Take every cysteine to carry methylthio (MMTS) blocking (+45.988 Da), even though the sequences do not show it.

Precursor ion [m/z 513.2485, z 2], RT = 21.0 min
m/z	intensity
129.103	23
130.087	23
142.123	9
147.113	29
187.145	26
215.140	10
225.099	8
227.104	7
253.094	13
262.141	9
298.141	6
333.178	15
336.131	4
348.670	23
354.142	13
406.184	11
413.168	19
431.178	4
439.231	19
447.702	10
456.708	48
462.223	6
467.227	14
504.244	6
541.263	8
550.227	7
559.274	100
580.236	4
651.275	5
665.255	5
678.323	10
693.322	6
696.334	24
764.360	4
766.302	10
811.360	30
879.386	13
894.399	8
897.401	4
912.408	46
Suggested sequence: ITDHPEADK [confident, 99%]
Molecular formula: C43H68N12O17 | Theoretical neutral mass: 1024.4825 Da | Precursor error: -0.1 ppm | Explained intensity: 92% | Bonds covered: 8 of 8 | Observed mass: 1024.482 Da | Order not fixed by the main ion series: none
Ion assignments: 147.113 y1+ +K; 262.141 y2+ +D; 333.178 y3+ +A; 462.223 y4+ +E; 559.274 y5+ +P; 696.334 y6+ +H; 348.670 y6++; 811.360 y7+ +D; 406.184 y7++; 912.408 y8+ +T; 456.708 y8++; 215.140 b2+ +IT; 467.227 b4+ +DH; 693.322 b6+ +PE; 764.360 b7+ +A; 879.386 b8+ +D; 129.103 y1-H2O+; 130.087 y1-NH3+; 541.263 y5-H2O+; 678.323 y6-H2O+; 894.399 y8-H2O+; 447.702 y8-H2O++; 187.145 a2+; 439.231 a4+; 504.244 prec-H2O++; 225.099 int DH-CO; 227.104 int PE; 253.094 int DH; 298.141 int PEA; 336.131 int TDH-H2O; 354.142 int TDH; 413.168 int PEAD

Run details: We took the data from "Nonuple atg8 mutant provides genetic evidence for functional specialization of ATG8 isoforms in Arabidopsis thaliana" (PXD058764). The biological source of the sample is Arabidopsis thaliana. The sample: strain: Col-0; material: seedlings, 7-day-old; extract: streptavidin pull-down of biotinylated proteins, on-bead trypsin digest. Proteins were digested with trypsin. The fragmentation method was HCD, and the measurements were made on Orbitrap Exploris 480.